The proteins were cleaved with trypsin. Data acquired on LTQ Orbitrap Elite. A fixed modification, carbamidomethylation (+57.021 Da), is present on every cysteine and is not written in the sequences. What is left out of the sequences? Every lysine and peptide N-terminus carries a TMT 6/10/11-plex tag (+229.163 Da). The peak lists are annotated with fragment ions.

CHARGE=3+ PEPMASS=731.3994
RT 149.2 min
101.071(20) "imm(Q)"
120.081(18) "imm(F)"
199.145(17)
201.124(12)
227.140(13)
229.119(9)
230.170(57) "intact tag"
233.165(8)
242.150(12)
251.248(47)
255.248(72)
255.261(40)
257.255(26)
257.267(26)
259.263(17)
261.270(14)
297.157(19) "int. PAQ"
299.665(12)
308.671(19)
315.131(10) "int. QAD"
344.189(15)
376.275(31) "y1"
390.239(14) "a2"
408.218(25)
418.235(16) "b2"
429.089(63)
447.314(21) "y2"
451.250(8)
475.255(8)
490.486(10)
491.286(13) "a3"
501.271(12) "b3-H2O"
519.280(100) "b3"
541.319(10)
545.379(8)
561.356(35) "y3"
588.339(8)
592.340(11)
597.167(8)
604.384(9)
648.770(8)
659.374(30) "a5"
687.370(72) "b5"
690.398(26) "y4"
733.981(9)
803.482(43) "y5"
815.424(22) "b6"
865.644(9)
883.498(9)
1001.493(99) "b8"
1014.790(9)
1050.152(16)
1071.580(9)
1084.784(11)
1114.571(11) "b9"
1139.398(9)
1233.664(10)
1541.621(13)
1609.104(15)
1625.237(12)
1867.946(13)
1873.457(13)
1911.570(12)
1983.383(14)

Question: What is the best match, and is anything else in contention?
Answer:
* GMTPAQADLQFLENAK: 99%

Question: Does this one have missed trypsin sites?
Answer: Count: 0.